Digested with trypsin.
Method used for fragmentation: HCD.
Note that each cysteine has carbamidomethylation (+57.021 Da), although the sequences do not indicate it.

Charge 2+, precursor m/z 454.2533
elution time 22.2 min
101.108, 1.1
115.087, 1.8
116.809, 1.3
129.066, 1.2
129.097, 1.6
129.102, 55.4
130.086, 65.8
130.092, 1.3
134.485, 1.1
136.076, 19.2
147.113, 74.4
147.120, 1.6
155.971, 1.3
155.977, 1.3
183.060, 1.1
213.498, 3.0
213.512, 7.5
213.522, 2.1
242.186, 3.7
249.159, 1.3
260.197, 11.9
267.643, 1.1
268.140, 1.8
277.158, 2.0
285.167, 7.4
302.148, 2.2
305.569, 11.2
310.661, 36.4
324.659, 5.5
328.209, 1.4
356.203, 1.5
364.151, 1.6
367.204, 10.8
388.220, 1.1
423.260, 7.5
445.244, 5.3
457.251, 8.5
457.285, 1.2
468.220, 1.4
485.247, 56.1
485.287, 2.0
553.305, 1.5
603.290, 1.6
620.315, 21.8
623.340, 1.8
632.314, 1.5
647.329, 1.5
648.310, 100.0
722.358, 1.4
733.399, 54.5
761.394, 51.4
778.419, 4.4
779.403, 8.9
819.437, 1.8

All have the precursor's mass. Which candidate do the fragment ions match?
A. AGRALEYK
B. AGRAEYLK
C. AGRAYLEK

B (AGRAEYLK).

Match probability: 0.99
Peak assignments: immonium K 101.108, b2 129.066, y1-H2O 129.102, y1-NH3 130.086, immonium Y 136.076, y1 147.113, y2-H2O 242.186, YL-CO internal 249.159, y2 260.197, b3-NH3 268.140, YL internal 277.158, b3 285.167, b6^2+ 324.659, a4 328.209, b4 356.203, AEY internal 364.151, y3 423.260, precursor-H2O^2+ 445.244, a5 457.251, b5-NH3 468.220, b5 485.247, a6 620.315, y5 623.340, b6 648.310, a7 733.399, b7 761.394, y7-NH3 819.437